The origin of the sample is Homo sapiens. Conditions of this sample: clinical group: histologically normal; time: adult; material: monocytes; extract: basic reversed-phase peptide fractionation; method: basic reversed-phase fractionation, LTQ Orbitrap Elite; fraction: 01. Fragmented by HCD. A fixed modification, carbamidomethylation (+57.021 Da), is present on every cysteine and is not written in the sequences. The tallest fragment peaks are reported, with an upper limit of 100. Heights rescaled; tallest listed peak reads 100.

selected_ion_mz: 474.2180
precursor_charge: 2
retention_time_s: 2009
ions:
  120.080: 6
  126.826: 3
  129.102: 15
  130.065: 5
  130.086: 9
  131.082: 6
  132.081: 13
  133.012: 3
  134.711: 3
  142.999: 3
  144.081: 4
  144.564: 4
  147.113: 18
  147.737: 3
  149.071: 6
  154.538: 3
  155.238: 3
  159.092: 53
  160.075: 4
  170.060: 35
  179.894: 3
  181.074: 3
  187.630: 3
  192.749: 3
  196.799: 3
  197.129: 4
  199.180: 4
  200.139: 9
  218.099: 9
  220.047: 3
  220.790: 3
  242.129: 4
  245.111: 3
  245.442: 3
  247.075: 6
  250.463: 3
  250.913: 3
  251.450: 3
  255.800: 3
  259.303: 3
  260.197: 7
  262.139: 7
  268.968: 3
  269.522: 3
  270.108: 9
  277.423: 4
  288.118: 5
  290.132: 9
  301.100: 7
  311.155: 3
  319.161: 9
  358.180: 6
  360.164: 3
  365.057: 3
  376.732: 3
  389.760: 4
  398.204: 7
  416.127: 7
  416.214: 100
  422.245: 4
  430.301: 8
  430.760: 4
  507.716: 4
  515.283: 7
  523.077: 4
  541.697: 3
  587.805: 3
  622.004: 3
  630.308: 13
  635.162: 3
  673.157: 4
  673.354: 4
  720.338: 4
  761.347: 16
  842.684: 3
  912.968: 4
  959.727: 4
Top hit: WMDVPGDK
Match confidence: high, 99%
PTMs: none | Chemical formula: C42H62N10O13S | Calculated monoisotopic mass: 946.4219 Da | Share of listed intensity explained: 49% | Backbone bonds with an ion: 7 of 7 | Neutral mass: 946.421 Da | Residues the ladder does not order: none
Peaks accounted for:
ion	m/z
y(1)-H2O+	129.10
y(1)-NH3+	130.09
y(1)+	147.11
W immonium	159.09
internal-VP	197.13
y(2)-NH3+	245.11
internal-MD	247.08
y(2)+	262.14
internal-PGD	270.11
a(2)+	290.13
y(3)+	319.16
y(4)-H2O+	398.20
y(4)+	416.21
y(5)+	515.28
y(6)+	630.31
y(7)+	761.35